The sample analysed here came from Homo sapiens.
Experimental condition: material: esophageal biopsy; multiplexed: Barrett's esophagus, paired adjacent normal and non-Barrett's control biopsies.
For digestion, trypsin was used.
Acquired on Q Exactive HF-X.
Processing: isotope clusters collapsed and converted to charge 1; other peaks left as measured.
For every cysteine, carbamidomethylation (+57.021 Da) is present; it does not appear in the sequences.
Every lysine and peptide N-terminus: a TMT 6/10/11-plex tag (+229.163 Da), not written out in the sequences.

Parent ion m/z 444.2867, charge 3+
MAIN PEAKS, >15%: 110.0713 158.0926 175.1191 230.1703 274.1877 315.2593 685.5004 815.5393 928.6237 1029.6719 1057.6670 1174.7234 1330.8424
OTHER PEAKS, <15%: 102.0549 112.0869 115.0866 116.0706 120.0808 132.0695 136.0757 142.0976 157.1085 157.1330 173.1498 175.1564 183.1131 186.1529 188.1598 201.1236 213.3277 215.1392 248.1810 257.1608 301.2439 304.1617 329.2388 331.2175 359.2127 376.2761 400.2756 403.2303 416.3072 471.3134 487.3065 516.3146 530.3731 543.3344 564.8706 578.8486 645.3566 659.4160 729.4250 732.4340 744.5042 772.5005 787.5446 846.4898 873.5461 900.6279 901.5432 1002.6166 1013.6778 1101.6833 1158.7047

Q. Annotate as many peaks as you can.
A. immonium E at 102.05; immonium R-17 at 112.09; y1-18 at 157.11; y1-17 at 158.09; y1 at 175.12; intact tag at 230.17; y2-17 at 257.16; y2 at 274.19; a1 at 301.24; b1 at 329.24; y3 at 403.23; y4 at 516.31; y5 at 645.36; a3 at 787.54; b3 at 815.54; a4 at 900.63; b4 at 928.62; y6 at 1002.62; a5 at 1029.67; b5 at 1057.67; p at 1330.84

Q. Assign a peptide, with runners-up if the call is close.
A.
- VKELEVR (0.99)

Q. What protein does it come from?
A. NADH dehydrogenase [ubiquinone] 1 beta subcomplex subunit 5, mitochondrial (NDUFB5, O43674), residues 151 to 157; number of other genes with the same peptide: 1.

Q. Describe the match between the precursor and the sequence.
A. The deviation from the calculated m/z of 444.2868 is -0.2 ppm.

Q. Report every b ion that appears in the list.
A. b1, b3, b4 and b5.

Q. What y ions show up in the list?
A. y1, y2, y3, y4, y5 and y6.